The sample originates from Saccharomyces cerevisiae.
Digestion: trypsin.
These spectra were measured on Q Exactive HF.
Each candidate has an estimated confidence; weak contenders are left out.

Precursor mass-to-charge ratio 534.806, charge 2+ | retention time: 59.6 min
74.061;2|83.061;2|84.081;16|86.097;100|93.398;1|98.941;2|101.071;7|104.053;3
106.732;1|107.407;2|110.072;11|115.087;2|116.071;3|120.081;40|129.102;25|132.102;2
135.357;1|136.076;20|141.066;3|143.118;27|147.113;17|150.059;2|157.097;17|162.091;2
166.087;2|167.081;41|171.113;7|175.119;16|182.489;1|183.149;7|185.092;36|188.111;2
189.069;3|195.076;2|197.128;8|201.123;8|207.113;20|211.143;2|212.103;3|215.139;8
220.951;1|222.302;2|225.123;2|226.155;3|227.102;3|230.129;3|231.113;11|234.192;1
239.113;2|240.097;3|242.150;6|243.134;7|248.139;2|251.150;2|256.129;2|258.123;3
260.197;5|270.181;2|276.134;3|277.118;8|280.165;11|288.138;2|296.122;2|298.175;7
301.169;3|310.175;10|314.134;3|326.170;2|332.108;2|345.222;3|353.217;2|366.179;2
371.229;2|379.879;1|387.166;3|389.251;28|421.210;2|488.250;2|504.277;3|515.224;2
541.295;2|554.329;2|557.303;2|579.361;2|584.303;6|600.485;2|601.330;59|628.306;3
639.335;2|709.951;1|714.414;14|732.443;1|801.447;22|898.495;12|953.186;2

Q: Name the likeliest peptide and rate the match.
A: {"AVPSLPDTLR": 0.99}

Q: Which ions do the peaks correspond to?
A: 175.119: y1, 389.251: y3, 504.277: y4, 601.330: y5, 301.169: y5^2, 714.414: y6, 801.447: y7, 898.495: y8, 171.113: b2, 584.303: y5-NH3, 143.118: a2, 280.165: internal-PSL-H2O, 296.122: internal-PDT-H2O, 298.175: internal-PSL, 314.134: internal-PDT, 326.170: internal-LPD, 74.061: immonium T, 86.097: immonium L/I

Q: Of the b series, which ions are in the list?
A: b2.

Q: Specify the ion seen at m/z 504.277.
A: m/z 504.277 is y4: the last 4 residues (DTLR), charge 1+.

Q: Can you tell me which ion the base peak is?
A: m/z 86.097, ion immonium L/I, the immonium ion of leucine or isoleucine.

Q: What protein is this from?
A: Proteasome maturation factor UMP1 (UMP1, P38293), residues 25 to 34.